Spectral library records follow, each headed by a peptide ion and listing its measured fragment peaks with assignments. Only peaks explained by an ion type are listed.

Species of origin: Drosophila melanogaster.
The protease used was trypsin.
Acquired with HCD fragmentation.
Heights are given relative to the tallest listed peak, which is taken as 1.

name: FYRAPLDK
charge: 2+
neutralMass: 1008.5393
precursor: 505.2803
mass_to_charge: [120.082,129.103,130.087,136.076,147.114,183.150,211.145,244.130,245.114,262.141,283.145,318.170,326.173,450.216,467.242,472.278,521.253,538.280,543.317,682.393,699.420,720.423,748.418,862.483,863.445]
height: [0.547,0.781,0.635,0.243,0.713,0.055,0.109,0.104,0.090,0.490,0.236,0.086,0.055,0.047,0.198,0.068,0.057,0.243,0.046,0.056,0.100,0.424,0.494,0.132,1.000]
assignment: ["imm F","y1-H2O","y1-NH3","imm Y","y1","internal PL-CO","internal PL","y2-H2O","y2-NH3","y2","a2","b5²⁺","internal PLD","b3-NH3","b3","y4","b4-NH3","b4","y5","y6-NH3","y6","a6","b6","y7","b7"]
How sure: 99%

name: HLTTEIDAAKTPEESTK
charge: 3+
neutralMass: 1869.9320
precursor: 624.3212
mass_to_charge: [110.072,129.103,130.087,147.114,200.140,223.156,227.104,229.119,248.162,251.151,314.136,332.146,335.194,352.200,356.147,445.232,446.227,453.247,460.243,464.237,531.280,531.782,544.227,564.281,582.291,591.314,593.278,618.318,672.324,690.333,695.376,760.382,773.371,791.382,810.402,863.425,867.449,867.946,881.440,919.478,934.464,952.478,990.513,1061.549,1176.582,1289.663]
height: [0.912,0.982,0.112,0.253,0.110,0.838,0.052,0.071,0.139,0.945,0.105,0.085,0.191,0.083,0.089,0.052,0.046,0.051,0.042,0.156,0.044,0.055,0.045,0.067,0.338,0.051,0.055,0.043,0.080,1.000,0.139,0.053,0.122,0.639,0.388,0.043,0.062,0.099,0.221,0.300,0.095,0.276,0.198,0.108,0.164,0.051]
assignment: ["imm H","y1-H2O","y1-NH3","y1","internal AK","a2","internal PE","internal ID","y2","b2","internal TTE-H2O","internal TTE","y3","b3","internal PEE","internal LTTE","y4-H2O","b4","y8²⁺","y4","y10²⁺","b10-H2O²⁺","internal PEEST","b5-H2O","b5","b11²⁺","y5","parent-H2O³⁺","y6-H2O","y6","b6","y14²⁺","y7-H2O","y7","b7","b8-H2O","y16²⁺","y16²⁺ isotope","b8","y8","b9-H2O","b9","y9","y10","y11","y12"]
How sure: 99%

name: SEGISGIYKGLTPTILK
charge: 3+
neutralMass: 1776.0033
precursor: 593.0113
mass_to_charge: [102.056,129.103,130.087,136.076,143.118,147.113,171.114,181.098,189.088,199.109,201.124,217.083,242.187,256.094,258.146,260.198,274.104,292.166,315.167,373.282,400.257,571.384,652.404,672.430,695.919,780.974,785.515,824.528,842.539,970.632,1133.699]
height: [0.123,0.469,0.164,0.139,0.214,0.283,0.128,0.048,1.000,0.045,0.044,0.556,0.050,0.066,0.166,0.232,0.369,0.154,0.082,0.080,0.115,0.198,0.054,0.114,0.102,0.247,0.048,0.047,0.418,0.185,0.197]
assignment: ["imm E","y1-H2O","y1-NH3","imm Y","internal GI-CO","y1","internal GI","internal TP-H2O","a2","internal TP","internal IS","b2","y2-H2O","b3-H2O","internal GIS","y2","b3","internal YK","internal GISG","y3","internal KGLT","y5","y12²⁺","y6","y13²⁺","y15²⁺","y7","y8-H2O","y8","y9","y10"]
How sure: 99%

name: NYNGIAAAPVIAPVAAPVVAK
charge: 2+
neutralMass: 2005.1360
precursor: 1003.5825
mass_to_charge: [129.103,136.076,169.134,172.073,197.130,250.120,268.167,278.114,285.157,310.214,339.204,367.236,381.252,392.158,449.180,513.342,534.268,545.238,562.265,584.379,616.271,655.416,687.313,704.338,758.348,775.376,851.539,922.577,1035.663,1231.783,1302.820,1373.857,1444.893]
height: [0.048,0.067,0.063,0.047,0.077,0.101,0.075,0.161,0.089,0.051,0.129,0.045,0.096,0.048,0.301,0.403,0.107,0.063,0.067,0.118,0.091,0.123,0.119,0.059,0.130,0.096,0.375,0.192,0.090,1.000,0.240,0.167,0.196]
assignment: ["y1-H2O","imm Y","internal PV-CO","internal NG","internal PV","a2","internal APV","b2","internal NGI","internal PVI","internal AAPV","internal APVV","internal APVI","b3","b4","y5","a5","b5-NH3","b5","y6","b6-NH3","y7","b7-NH3","b7","b8-NH3","b8","y9","y10","y11","y13","y14","y15","y16"]
How sure: 99%

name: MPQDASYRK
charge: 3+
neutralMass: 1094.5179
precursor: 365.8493
mass_to_charge: [101.072,104.054,112.088,129.103,130.087,136.076,147.113,303.215,341.146,425.216,425.710,466.279,482.749,553.312,624.350,739.378,867.437]
height: [0.220,1.000,0.154,0.957,0.362,0.180,0.649,0.093,0.217,0.160,0.151,0.136,0.215,0.249,0.253,0.574,0.330]
assignment: ["imm Q","imm M","imm R-NH3","y1-H2O","y1-NH3","imm Y","y1","y2","internal PQD","y7-H2O²⁺","y7-NH3²⁺","y3","y8²⁺","y4","y5","y6","y7"]
How sure: 99%